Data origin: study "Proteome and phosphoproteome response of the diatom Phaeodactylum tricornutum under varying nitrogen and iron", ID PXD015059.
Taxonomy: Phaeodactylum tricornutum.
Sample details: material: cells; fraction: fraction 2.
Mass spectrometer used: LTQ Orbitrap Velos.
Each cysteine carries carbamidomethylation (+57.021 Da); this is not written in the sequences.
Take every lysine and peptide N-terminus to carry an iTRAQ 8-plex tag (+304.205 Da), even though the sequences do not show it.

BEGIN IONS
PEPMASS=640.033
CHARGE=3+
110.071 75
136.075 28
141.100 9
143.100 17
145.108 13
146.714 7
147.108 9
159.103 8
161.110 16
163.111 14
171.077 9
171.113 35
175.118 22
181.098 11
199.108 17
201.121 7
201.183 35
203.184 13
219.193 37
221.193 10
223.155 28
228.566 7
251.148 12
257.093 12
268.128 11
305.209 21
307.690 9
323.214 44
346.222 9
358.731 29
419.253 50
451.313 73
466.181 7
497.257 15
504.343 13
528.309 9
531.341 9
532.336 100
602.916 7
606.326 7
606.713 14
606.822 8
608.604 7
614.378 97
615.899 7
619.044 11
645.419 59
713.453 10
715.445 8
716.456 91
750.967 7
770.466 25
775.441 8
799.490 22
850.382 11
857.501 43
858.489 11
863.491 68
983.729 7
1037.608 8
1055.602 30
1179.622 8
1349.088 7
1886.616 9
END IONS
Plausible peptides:
1) NIIAM(+15.99)PTSGVYK, confident
Modifications: oxidation on M5; Formula: C72[13C]14H144N20[15N]2O24S; Theoretical neutral mass: 1917.0855 Da; Intensity explained: 55%; Bond coverage: 9 of 11; Residues whose order the peaks leave open: P6-T7, G9-V10
Labelled peaks:
- b2, 532.336
- y2, 614.378
- b4, 716.456
- y1, 451.313
- b5, 863.491
- b3, 645.419
- b1, 419.253
- y5, 857.501
- PT-CO internal, 171.113
- y7, 1055.602
- imm. Y, 136.075
- y4, 770.466
- b5-CH4SO, 799.490
- tag ion, 305.209
- PT internal, 199.108
- a2, 504.343
- PT-H2O internal, 181.098
- y2++, 307.690